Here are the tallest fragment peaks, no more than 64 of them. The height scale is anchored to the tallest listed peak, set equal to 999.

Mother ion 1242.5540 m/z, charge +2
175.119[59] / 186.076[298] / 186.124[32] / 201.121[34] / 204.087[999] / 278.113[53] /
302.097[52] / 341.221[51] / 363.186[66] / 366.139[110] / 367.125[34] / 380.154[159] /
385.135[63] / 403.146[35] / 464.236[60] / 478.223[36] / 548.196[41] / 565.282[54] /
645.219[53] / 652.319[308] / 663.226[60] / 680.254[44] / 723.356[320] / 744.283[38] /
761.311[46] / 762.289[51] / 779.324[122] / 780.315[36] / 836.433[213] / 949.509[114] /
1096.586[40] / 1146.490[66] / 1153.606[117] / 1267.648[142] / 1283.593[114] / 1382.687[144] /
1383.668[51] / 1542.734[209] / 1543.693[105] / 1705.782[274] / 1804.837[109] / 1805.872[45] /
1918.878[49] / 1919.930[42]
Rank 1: N[+0.9840]GETYNVYC[+57.0215]DNGFLLASTTTDK
Confidence: 0.95
Mods: deamidation on N1 and carbamidomethylation on C9; Molecular formula: C106H158N26O41S; Share of listed intensity explained: 50%; Backbone bonds with an ion: 16 of 21; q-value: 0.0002; Protein match: Sushi, von Willebrand factor type A, EGF and pentraxin domain-containing protein 1 (DPMN_153624, A0A9D4J685); Protein positions: 282-303; Neutral mass: 2483.093 Da; Residues whose order the peaks leave open: N1-E3, Y8-C9, T20-K22
Labelled peaks:
175.119[59] ? / 186.076[298] ? / 186.124[32] ? / 201.121[34] ? / 204.087[999] ? / 278.113[53] internal YN /
302.097[52] b3 / 341.221[51] ? / 363.186[66] y3 / 366.139[110] ? / 367.125[34] ? / 380.154[159] ? /
385.135[63] b4-H2O / 403.146[35] b4 / 464.236[60] y4 / 478.223[36] ? / 548.196[41] b5-H2O / 565.282[54] y5 /
645.219[53] ? / 652.319[308] y6 / 663.226[60] b6-NH3 / 680.254[44] b6 / 723.356[320] y7 / 744.283[38] ? /
761.311[46] b7-H2O / 762.289[51] b7-NH3 / 779.324[122] b7 / 780.315[36] ? / 836.433[213] y8 / 949.509[114] y9 /
1096.586[40] y10 / 1146.490[66] ? / 1153.606[117] y11 / 1267.648[142] y12 / 1283.593[114] ? / 1382.687[144] y13 /
1383.668[51] ? / 1542.734[209] ? / 1543.693[105] ? / 1705.782[274] y15 / 1804.837[109] y16 / 1805.872[45] ? /
1918.878[49] y17 / 1919.930[42] ?

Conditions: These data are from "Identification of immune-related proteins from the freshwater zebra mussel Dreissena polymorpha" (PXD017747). Sample origin: Dreissena polymorpha. Digested with trypsin. The peptides were measured on Q Exactive HF.